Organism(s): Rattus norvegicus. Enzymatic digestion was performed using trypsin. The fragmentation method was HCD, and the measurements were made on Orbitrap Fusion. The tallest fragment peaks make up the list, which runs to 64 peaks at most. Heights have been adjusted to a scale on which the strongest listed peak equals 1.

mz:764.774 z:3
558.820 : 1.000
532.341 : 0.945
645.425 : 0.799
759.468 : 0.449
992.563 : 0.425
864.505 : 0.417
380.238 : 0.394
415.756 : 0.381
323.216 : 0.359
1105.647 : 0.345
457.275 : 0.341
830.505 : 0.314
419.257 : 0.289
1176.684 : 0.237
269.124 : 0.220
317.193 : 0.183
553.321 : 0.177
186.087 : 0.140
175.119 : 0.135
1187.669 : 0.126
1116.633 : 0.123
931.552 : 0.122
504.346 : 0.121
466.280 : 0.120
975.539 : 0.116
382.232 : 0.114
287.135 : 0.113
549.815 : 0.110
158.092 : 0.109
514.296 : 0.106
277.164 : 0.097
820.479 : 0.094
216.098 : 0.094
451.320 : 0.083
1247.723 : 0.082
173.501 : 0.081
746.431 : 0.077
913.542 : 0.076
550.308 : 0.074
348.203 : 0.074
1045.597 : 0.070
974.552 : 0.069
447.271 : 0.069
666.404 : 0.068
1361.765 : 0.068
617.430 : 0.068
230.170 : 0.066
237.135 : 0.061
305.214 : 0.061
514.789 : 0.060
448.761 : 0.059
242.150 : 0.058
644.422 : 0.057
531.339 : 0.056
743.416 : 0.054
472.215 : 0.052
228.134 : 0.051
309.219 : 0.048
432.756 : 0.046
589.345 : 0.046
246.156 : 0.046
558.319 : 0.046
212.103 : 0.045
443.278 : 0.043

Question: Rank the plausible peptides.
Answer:
- [TMTpro]-NLINATNAALQTPLHVAAR 0.99

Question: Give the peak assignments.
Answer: 532.341: b2 | 645.425: b3 | 759.468: b4 | 992.563: y9 | 864.505: y8 | 1105.647: y10 | 830.505: b5 | 419.257: b1 | 1176.684: y11 | 269.124: int. NAT-H2O | 317.193: y3 | 553.321: y5 | 186.087: int. NA | 175.119: y1 | 1187.669: b9 | 1116.633: b8 | 931.552: b6 | 504.346: a2 | 975.539: y9-NH3 | 382.232: y7 2+ | 287.135: int. NAT | 158.092: y1-NH3 | 277.164: y5 2+ | 216.098: int. TN | 1247.723: y12 | 746.431: y7-NH3 | 913.542: b6-H2O | 348.203: int. PLH | 1045.597: b7 | 974.552: y9-H2O | 447.271: int. PLHV | 666.404: y6 | 1361.765: y13 | 617.430: a3 | 237.135: int. HV | 305.214: intact tag | 242.150: int. LQ | 228.134: int. IN | 432.756: y8 2+ | 589.345: int. PLHVAA | 246.156: y2

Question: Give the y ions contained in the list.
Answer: y1, y2, y3, y5, y6, y7, y8, y9, y10, y11, y12 and y13.

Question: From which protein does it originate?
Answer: Ankyrin repeat domain 28 (Ankrd28, A0A8I6APS9), residues 942 to 960; the same sequence is also encoded elsewhere (other genes: 1).

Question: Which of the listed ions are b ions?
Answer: b1, b2, b3, b4, b5, b6, b7, b8 and b9.

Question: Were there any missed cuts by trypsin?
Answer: None.